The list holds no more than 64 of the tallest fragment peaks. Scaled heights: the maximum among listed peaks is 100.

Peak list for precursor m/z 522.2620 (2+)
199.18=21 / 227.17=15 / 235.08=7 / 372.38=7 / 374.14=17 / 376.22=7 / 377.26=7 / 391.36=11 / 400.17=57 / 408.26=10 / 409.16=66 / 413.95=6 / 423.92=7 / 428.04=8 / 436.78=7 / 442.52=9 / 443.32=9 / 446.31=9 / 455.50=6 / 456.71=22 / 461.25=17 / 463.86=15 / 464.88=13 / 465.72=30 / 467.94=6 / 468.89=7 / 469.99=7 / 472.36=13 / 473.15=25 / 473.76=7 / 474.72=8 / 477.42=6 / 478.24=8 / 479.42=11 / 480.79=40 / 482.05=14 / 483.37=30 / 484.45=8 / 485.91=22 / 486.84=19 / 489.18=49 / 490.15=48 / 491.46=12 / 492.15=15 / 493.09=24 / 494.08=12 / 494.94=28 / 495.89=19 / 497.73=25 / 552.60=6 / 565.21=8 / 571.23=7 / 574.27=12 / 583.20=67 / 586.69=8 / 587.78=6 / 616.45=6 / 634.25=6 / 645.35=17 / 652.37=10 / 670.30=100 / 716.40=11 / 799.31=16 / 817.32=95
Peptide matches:
#1 LLM[Oxidation]SPTQTH	0.99
Modifications: oxidation on M3
Mass error: -2.2 ppm
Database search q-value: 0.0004
Source protein: Protein piccolo (Pclo, Q9QYX7)
Location: 5060-5068
Species: Mus musculus
Neutral mass: 1042.509 Da
Annotated peaks: 199.18 is a2 | 227.17 is b2 | 374.14 is b3 | 409.16 is y7++ | 461.25 is b4 | 465.72 is y8++ | 565.21 is y5-H2O | 583.20 is y5 | 670.30 is y6 | 799.31 is y7-H2O | 817.32 is y7

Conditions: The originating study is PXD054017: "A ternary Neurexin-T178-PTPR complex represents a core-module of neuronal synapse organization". Species listed for the study: Mus musculus and Rattus norvegicus. The sample: material: brain membrane fraction; treatment: affinity purification with anti-NRX1A; method: Orbitrap Elite, CID top10. Digested with trypsin. Fragmentation | CID. Fragment masses are of low resolution, good to about 0.5 m/z.